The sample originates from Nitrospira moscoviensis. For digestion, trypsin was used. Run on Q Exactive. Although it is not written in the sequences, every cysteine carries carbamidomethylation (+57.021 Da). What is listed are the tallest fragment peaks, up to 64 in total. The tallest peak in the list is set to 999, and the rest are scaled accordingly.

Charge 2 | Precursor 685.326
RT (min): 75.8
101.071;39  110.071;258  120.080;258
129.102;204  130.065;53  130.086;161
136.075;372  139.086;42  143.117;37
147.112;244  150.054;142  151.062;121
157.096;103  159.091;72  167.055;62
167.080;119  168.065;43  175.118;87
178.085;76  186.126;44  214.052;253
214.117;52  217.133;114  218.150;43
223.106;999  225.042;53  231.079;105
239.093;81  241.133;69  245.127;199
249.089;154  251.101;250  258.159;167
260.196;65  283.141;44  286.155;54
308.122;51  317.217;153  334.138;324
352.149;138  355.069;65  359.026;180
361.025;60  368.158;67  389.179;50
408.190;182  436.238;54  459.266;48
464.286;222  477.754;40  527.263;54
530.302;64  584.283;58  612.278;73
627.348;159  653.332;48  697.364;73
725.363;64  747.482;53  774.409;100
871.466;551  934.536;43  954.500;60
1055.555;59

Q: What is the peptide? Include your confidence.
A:
  SYTM(ox)PFYFGLK (confidence 99%)

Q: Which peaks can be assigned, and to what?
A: 120.080 = F immonium | 129.102 = y(1)-H2O | 130.086 = y(1)-NH3 | 136.075 = Y immonium | 147.112 = y(1) | 217.133 = internal PF-CO | 223.106 = a(2) | 231.079 = internal TM(ox)-H2O | 245.127 = internal PF | 249.089 = internal TM(ox) | 251.101 = b(2) | 260.196 = y(2) | 317.217 = y(3) | 334.138 = b(3)-H2O | 352.149 = b(3) | 368.158 = internal YFG | 408.190 = internal PFY | 436.238 = y(7)^2 | 464.286 = y(4) | 612.278 = internal PFYFG | 627.348 = y(5) | 725.363 = internal PFYFGL | 774.409 = y(6) | 871.466 = y(7) | 954.500 = y(8)-CH4SO | 1055.555 = y(9)-CH4SO

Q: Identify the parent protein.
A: 2-oxoglutarate:ferredoxin oxidoreductase, gamma subunit (forC, A0A0K2G856), residues 86 to 96.

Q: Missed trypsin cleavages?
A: The peptide contains none.